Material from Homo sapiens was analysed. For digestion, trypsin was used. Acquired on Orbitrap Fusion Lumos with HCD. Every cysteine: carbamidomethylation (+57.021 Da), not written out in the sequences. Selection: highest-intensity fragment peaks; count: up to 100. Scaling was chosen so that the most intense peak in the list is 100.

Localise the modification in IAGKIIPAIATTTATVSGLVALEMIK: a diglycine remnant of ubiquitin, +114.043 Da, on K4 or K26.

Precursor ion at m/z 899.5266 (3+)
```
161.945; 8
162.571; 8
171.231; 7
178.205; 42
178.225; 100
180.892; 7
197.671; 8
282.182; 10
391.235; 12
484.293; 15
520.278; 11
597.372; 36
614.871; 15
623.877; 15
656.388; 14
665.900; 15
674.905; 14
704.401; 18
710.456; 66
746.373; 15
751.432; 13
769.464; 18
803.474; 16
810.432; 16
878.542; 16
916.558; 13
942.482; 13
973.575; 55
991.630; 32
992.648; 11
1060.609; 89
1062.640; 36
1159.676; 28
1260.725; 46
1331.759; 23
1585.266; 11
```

The modification is placed on K4, which gives IAGK[GG]IIPAIATTTATVSGLVALEMIK. Compatible with b6 at 710.456, y9 at 973.575 and y10 at 1060.609: K4. Not compatible: K26.

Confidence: 99%
Assignments:
| m/z | ion |
|---|---|
| 282.182 | IPA internal |
| 391.235 | y3 |
| 484.293 | b4 |
| 520.278 | y4 |
| 597.372 | b5 |
| 623.877 | b12-H2O^2 |
| 704.401 | y6 |
| 710.456 | b6 |
| 803.474 | y7 |
| 878.542 | b8 |
| 916.558 | y8 |
| 973.575 | y9 |
| 991.630 | b9 |
| 1060.609 | y10 |
| 1159.676 | y11 |
| 1260.725 | y12 |
| 1331.759 | y13 |